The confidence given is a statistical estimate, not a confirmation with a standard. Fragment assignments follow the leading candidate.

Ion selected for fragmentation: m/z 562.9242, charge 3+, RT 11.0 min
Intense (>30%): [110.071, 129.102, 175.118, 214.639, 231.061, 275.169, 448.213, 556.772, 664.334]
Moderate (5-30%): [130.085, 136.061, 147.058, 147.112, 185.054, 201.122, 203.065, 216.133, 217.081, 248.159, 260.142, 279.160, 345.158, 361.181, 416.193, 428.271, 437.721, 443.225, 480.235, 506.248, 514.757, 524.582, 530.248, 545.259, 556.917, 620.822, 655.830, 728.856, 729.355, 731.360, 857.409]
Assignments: 175.118 -> y_1, 428.271 -> y_3, 214.639 -> y_3++, 279.160 -> y_4++, 437.721 -> y_7++, 506.248 -> y_8++, 556.772 -> y_9++, 620.822 -> y_10++, 664.334 -> y_11++, 443.225 -> y_11+++, 728.856 -> y_12++, 524.582 -> y_13+++, 231.061 -> b_2, 857.409 -> y_7-NH3, 655.830 -> y_11-NH3++, 203.065 -> a_2, 556.917 -> parent-H2O+++, 216.133 -> int SK, 217.081 -> int ES, 110.071 -> Imm-H, 729.355 -> y_12++ isotope
Best candidate: DDESKTHSTEEPRR (99%)
Mods: none
Formula: C66H107N23O29
Theoretical neutral mass: 1685.7605 Da
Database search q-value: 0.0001
Neutral mass: 1685.751 Da
Residues whose order the peaks leave open: S8-E10, P12-R13

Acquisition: Proteolysis was carried out with trypsin. The spectra come from Orbitrap Exploris 480, and fragmentation was by HCD.